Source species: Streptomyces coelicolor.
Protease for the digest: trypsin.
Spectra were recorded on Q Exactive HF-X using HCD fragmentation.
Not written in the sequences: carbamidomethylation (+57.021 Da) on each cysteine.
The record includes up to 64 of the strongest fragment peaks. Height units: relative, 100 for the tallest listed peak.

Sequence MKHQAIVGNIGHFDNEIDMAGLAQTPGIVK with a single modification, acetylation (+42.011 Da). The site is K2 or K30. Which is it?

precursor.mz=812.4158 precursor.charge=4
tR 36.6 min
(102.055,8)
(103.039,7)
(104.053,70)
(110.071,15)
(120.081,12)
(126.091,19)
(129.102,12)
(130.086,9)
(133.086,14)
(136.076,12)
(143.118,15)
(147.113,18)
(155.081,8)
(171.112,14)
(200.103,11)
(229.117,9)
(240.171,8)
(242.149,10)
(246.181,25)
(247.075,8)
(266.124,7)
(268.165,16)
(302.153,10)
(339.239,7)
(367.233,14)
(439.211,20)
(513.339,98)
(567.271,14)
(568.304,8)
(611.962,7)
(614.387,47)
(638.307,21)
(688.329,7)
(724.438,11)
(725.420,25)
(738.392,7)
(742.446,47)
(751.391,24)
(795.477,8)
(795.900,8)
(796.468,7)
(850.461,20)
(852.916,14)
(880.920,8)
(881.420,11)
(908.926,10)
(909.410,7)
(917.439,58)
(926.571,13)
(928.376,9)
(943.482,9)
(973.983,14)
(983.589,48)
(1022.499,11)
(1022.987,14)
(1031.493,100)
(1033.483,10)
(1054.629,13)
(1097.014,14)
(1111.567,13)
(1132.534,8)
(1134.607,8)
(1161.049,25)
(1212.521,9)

So it is K2: MK(+42.01)HQAIVGNIGHFDNEIDMAGLAQTPGIVK. A fit to y5 at 513.339, b16++ at 917.439 and b18++ at 1031.493 is obtained with K2 and not with K30.

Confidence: almost certain, 99%
Interpreted peaks: 147.113 [y1 +K], 246.181 [y2 +V], 513.339 [y5 +PGI], 614.387 [y6 +T], 742.446 [y7 +Q], 926.571 [y9 +LA], 983.589 [y10 +G], 1054.629 [y11 +A], 302.153 [b2 +MK(+42.01)], 439.211 [b3 +H], 567.271 [b4 +Q], 638.307 [b5 +A], 751.391 [b6 +I], 850.461 [b7 +V], 1134.607 [b10 +GNI], 795.900 [b14++], 852.916 [b15++ +N], 917.439 [b16++ +E], 611.962 [b16+++], 973.983 [b17++ +I], 1031.493 [b18++ +D], 1097.014 [b19++ +M], 1132.534 [b20++ +A], 1161.049 [b21++ +G], 129.102 [y1-H2O], 130.086 [y1-NH3], 724.438 [y7-H2O], 725.420 [y7-NH3], 795.477 [y8-H2O], 908.926 [b16-NH3++], 1022.987 [b18-NH3++], 155.081 [internal PG], 171.112 [internal IG], 200.103 [internal QA], 229.117 [internal ID], 242.149 [internal AGL], 247.075 [internal DM], 266.124 [internal HQ], 268.165 [internal PGI], 367.233 [internal PGIV], 102.055 [immonium E], 104.053 [immonium M], 110.071 [immonium H], 120.081 [immonium F], 126.091 [immonium K(ac)-NH3], 143.118 [immonium K(ac)]